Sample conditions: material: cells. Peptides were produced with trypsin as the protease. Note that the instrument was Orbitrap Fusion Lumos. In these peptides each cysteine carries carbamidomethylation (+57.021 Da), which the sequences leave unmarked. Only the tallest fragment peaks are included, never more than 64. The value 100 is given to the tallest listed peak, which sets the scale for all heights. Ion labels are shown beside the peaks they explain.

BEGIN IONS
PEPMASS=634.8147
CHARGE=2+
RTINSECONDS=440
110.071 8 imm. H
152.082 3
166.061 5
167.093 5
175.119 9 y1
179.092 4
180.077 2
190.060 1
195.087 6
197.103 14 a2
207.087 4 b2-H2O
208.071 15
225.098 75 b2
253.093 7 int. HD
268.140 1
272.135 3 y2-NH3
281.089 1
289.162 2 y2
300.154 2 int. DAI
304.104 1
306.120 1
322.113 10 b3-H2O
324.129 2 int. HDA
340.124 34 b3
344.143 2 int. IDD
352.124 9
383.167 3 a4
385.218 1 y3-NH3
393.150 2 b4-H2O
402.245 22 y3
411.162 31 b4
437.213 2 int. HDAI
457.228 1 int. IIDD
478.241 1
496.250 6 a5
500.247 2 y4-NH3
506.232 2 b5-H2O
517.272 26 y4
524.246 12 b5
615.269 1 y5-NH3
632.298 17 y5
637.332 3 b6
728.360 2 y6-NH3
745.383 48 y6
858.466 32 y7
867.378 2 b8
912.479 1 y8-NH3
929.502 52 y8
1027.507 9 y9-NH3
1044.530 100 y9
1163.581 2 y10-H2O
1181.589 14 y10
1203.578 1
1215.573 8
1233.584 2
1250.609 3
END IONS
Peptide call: SHDAIIDDLNR [near certain, 99%]
Chemical formula: C52H85N17O20
Precursor mass error: -0.7 ppm
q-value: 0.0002
Neutral mass: 1267.615 Da
Order not shown by the fragments: none